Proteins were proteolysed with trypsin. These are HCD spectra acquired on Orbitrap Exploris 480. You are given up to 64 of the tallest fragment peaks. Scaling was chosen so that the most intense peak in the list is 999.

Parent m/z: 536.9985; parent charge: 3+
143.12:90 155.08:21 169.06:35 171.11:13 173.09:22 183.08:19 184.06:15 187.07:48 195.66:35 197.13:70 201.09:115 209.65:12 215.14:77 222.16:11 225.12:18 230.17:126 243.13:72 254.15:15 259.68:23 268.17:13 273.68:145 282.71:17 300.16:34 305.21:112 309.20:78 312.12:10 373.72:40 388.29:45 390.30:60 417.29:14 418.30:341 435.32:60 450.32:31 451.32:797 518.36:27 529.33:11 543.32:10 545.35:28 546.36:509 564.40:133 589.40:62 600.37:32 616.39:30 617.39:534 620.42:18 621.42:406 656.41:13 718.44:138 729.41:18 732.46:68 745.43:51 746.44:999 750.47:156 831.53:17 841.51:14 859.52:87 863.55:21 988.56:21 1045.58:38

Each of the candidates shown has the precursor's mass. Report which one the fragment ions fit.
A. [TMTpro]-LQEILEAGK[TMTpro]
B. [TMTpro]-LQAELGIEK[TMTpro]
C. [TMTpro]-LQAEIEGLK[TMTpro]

Answer: C
Looking at matched b and y ions, we get 3 for A, 8 for B and 13 for C.

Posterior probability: 99%
Labelled peaks: 451.32 (y1+), 564.40 (y2+), 282.71 (y2++), 621.42 (y3+), 750.47 (y4+), 863.55 (y5+), 418.30 (b1+), 546.36 (b2+), 617.39 (b3+), 746.44 (b4+), 859.52 (b5+), 988.56 (b6+), 1045.58 (b7+), 732.46 (y4-H2O+), 529.33 (b2-NH3+), 600.37 (b3-NH3+), 729.41 (b4-NH3+), 841.51 (b5-H2O+), 390.30 (a1+), 518.36 (a2+), 589.40 (a3+), 718.44 (a4+), 831.53 (a5+), 143.12 (GL-CO internal), 169.06 (EG-H2O internal), 171.11 (GL internal), 173.09 (AE-CO internal), 183.08 (AE-H2O internal), 187.07 (EG internal), 201.09 (AE internal), 215.14 (EI-CO internal), 225.12 (EI-H2O internal), 243.13 (EI internal), 300.16 (IEG internal), 305.21 (cleaved tag)